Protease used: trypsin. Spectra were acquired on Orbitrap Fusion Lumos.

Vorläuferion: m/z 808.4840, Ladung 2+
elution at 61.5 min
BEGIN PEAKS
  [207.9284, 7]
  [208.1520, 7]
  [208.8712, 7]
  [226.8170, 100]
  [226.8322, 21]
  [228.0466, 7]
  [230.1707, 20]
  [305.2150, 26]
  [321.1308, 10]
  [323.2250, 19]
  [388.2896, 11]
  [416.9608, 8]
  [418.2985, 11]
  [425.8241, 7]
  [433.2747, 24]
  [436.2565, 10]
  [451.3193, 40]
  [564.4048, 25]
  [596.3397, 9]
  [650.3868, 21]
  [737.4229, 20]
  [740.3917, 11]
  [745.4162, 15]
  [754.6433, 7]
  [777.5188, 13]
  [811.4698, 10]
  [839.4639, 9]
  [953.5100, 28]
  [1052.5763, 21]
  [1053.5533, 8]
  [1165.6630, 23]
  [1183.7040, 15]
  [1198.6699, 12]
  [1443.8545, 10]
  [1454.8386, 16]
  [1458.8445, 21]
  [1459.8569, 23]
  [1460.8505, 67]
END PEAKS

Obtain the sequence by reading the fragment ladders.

Precursor m/z 808.4840, charge 2+, neutral mass 1614.953 Da.

y ladder, starting at 19.018 for water plus a proton, read from the C-terminus:
y1 451.3193: +432.3015 = K(+304.21)
y2 564.4048: +113.0855 = L/I
y4 777.5188: +213.1140 = a gap that may be G + R, or N + V (this step gives no order)
y 1183.7040: +406.1852 = a stretch that the mass alone does not identify
Spacing between the final y ion and MH+: 432.26 = Q with the terminal +304.21

b ladder, starting at 1.007 for a proton, read from the N-terminus:
b1 433.2747: +432.2674 = Q with the terminal +304.21
b2 596.3397: +163.0650 = Y
b4 740.3917: +144.0520 = a gap that may be G + S (this step gives no order)
b5 839.4639: +99.0722 = V
b6 953.5100: +114.0461 = N
b7 1052.5763: +99.0663 = V
b8 1165.6630: +113.0867 = L/I
The gap from the last b ion to the whole peptide (MH+, less water) is 432.29, which corresponds to K(+304.21)

Sequence with mass gaps: [TMTpro]-QY<144.0520>VNVLK[TMTpro]. L = Leu or Ile.

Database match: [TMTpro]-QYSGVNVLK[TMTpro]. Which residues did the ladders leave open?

SG weighs 144.053, for the gap of 144.0520.
Whole peptide: calculated 1614.959 Da, measured 1614.953.

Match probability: 0.99
Identified fragments: 451.3193 y1, 564.4048 y2, 777.5188 y4, 1183.7040 y8, 433.2747 b1, 596.3397 b2, 740.3917 b4, 839.4639 b5, 953.5100 b6, 1052.5763 b7, 1165.6630 b8, 811.4698 a5, 305.2150 whole tag